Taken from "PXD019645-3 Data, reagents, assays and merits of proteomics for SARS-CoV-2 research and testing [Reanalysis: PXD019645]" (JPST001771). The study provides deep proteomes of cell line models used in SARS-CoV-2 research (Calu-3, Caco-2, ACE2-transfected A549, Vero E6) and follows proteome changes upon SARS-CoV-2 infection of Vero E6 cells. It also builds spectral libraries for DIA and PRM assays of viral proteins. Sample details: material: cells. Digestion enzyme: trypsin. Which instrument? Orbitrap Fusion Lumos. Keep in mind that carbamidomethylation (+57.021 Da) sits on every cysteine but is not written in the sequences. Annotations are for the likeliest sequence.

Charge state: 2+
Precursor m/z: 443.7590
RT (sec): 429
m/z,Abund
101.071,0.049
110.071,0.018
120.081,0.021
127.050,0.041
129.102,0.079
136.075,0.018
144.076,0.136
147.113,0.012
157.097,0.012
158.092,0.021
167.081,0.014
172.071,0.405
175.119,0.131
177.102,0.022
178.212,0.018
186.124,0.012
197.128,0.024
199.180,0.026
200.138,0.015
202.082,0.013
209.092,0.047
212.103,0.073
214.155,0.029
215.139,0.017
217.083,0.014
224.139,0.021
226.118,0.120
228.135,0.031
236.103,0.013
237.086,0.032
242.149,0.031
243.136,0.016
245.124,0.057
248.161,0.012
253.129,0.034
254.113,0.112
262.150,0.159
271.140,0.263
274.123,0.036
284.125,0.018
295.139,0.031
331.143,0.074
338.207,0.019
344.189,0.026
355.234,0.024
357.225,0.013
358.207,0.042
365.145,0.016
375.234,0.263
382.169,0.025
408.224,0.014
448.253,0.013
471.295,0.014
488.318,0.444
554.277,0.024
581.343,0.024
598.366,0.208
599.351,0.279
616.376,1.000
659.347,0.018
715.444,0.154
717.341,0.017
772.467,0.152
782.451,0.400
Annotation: 101.07 is immonium Q | 129.10 is internal-GV-CO | 144.08 is a2 | 157.10 is internal-GV | 158.09 is y1-NH3 | 172.07 is b2 | 175.12 is y1 | 200.14 is internal-VQ-CO | 214.16 is internal-QL-CO | 228.14 is internal-VQ | 242.15 is internal-QL | 245.12 is y2-NH3 | 253.13 is b3-H2O | 254.11 is b3-NH3 | 262.15 is y2 | 271.14 is b3 | 355.23 is internal-QLL | 357.23 is y3-H2O | 358.21 is y3-NH3 | 375.23 is y3 | 382.17 is b4-NH3 | 471.30 is y4-NH3 | 488.32 is y4 | 598.37 is y5-H2O | 599.35 is y5-NH3 | 616.38 is y5 | 715.44 is y6 | 772.47 is y7
Call: NGVQLLSR (firm)
Mods: none
Chemical formula: C37H67N13O12
Calculated mass: 885.5032 Da
Mass error: +0.3 ppm
Bonds covered: 7 of 7
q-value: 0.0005